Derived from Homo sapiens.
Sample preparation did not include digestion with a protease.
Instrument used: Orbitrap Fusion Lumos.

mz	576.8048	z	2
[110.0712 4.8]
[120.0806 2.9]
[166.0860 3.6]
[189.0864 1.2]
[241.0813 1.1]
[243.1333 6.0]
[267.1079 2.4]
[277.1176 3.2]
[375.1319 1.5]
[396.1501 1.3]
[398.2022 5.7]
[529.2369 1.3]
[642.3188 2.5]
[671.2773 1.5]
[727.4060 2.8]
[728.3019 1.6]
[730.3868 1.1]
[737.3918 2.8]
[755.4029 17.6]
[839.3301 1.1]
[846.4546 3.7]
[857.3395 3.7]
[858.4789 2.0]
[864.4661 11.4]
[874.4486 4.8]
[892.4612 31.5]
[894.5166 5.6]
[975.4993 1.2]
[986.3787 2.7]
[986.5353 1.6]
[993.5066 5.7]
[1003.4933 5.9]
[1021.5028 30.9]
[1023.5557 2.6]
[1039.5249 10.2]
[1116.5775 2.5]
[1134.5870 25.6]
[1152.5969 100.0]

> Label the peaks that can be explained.
imm. H 110.0712
b(2)-H2O 241.0813
y(2)-H2O 243.1333
y(3) 398.2022
b(4) 529.2369
b(5) 642.3188
a(6) 727.4060
b(6)-H2O 737.3918
b(6) 755.4029
a(7) 864.4661
b(7)-H2O 874.4486
b(7) 892.4612
y(7) 894.5166
a(8) 993.5066
b(8)-H2O 1003.4933
b(8) 1021.5028
y(8) 1023.5557
p 1152.5969

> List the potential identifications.
EENRLLHEL (firm)